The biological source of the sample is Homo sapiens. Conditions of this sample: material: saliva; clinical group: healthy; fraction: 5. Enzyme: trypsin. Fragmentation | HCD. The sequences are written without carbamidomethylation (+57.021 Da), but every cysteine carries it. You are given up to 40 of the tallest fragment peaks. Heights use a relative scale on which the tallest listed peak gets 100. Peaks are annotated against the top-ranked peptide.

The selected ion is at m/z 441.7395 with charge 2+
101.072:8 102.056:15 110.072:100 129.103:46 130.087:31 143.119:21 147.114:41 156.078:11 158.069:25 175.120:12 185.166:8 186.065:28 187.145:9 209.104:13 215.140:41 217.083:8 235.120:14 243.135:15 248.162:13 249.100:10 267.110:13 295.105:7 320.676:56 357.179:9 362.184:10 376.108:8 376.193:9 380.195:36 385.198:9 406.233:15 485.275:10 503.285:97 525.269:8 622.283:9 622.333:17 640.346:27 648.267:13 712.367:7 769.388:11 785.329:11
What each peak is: Imm-E at 102.06, Imm-H at 110.07, y1-H2O at 129.10, y1-NH3 at 130.09, y1 at 147.11, a2 at 215.14, internal HP at 235.12, b2 at 243.14, y2 at 248.16, internal EH-H2O at 249.10, internal EH at 267.11, y6^2 at 320.68, internal PSAT at 357.18, b3-H2O at 362.18, y7-H2O^2 at 376.19, b3 at 380.20, y7^2 at 385.20, y4 at 406.23, y5-H2O at 485.28, y5 at 503.29, y6-H2O at 622.33, y6 at 640.35, y7 at 769.39
Matches:
* LEHPSATK	confident
Modifications: none; Formula: C38H63N11O13; Calculated monoisotopic mass: 881.4607 Da; Protein match: WD repeat-containing protein 26 (WDR26, Q9H7D7); Protein positions: 155-162; Protein's organism: Homo sapiens; Observed mass: 881.464 Da; Residues the ladder does not order: S5-A6